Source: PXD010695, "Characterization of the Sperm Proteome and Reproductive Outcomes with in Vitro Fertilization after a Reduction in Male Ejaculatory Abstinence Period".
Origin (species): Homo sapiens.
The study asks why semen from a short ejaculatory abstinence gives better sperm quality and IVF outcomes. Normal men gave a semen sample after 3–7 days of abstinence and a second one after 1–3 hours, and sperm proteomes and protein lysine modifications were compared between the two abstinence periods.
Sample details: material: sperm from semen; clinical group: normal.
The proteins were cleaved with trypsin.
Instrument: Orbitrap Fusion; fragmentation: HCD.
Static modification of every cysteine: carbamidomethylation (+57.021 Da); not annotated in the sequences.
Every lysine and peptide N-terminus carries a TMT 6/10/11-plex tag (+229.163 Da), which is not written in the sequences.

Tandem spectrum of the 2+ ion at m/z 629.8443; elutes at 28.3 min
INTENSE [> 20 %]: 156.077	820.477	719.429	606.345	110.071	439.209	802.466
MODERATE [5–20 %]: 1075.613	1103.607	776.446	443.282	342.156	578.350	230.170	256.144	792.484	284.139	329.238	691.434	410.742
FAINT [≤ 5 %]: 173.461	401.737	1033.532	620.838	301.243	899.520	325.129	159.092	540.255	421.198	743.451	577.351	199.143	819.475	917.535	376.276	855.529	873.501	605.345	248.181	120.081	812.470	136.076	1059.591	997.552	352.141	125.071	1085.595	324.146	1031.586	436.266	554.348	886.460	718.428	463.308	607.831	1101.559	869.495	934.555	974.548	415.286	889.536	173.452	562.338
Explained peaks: 156.077 [y1 +H], 342.156 [y2 +W], 439.209 [y3 +P], 540.255 [y4 +T], 329.238 [b1 +V], 443.282 [b2 +N], 606.345 [b3 +Y], 719.429 [b4 +L], 820.477 [b5 +T], 917.535 [b6 +P], 1103.607 [b7 +W], 324.146 [y2-H2O], 421.198 [y3-H2O], 802.466 [b5-H2O], 899.520 [b6-H2O], 1085.595 [b7-H2O], 301.243 [a1], 415.286 [a2], 578.350 [a3], 691.434 [a4], 792.484 [a5], 889.536 [a6], 1075.613 [a7], 620.838 [prec-H2O++], 256.144 [internal-PW-CO], 284.139 [internal-PW], 110.071 [H immonium], 136.076 [Y immonium], 159.092 [W immonium], 230.170 [whole tag]
Proposed peptide: VNYLTPWH
Reliability: 99%
Alternatives: nothing close
Modifications: only the fixed ones; Chemical formula: C58[13C]4H88N13[15N]O14; Calculated monoisotopic mass: 1257.6709 Da; Precursor mass error: +2.5 ppm; Bond coverage: 7 of 7; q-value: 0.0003; Source protein: Sperm microtubule inner protein 8 (SPMIP8, Q6URK8); Protein positions: 209-216; Taxon: Homo sapiens; Stretches of unproven order: none